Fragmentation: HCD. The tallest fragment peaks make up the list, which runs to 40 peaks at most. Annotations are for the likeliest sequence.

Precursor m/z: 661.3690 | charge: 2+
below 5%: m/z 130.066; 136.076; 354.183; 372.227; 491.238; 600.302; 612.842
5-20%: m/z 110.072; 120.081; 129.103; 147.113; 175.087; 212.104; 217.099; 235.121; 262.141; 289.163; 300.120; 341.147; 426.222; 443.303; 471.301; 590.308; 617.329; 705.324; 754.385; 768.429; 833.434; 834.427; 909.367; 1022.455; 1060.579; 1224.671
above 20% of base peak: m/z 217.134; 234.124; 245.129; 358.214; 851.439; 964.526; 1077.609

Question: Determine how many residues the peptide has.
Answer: The peptide has 11 residues.

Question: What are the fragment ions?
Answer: imm. H at 110.072 | imm. F at 120.081 | y(1)-18 at 129.103 | y(1) at 147.113 | a(2) at 217.134 | internal PH at 235.121 | b(2) at 245.129 | y(2) at 262.141 | b(3) at 358.214 | y(7)^2 at 426.222 | a(4) at 443.303 | b(4) at 471.301 | internal PHQQ at 491.238 | internal PHQQV at 590.308 | y(5)-17 at 600.302 | y(10)^2 at 612.842 | y(5) at 617.329 | y(6) at 754.385 | y(7)-18 at 833.434 | y(7) at 851.439 | y(8) at 964.526 | y(9) at 1077.609 | y(10) at 1224.671

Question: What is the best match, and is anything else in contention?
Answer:
- PFILPHQQVDK (confident)

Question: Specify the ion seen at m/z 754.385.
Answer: m/z 754.385 is identified as y(6), representing the last 6 residues (HQQVDK), charge 1+.

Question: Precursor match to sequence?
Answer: Computed m/z 661.3668, giving +3.3 ppm error.

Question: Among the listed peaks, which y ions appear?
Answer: y1, y2, y5, y6, y7, y8, y9 and y10.

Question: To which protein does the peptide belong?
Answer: Malignant T-cell-amplified sequence 1 (MCTS1, Q9ULC4), residues 89 to 99; it is shared, with other genes numbering 1.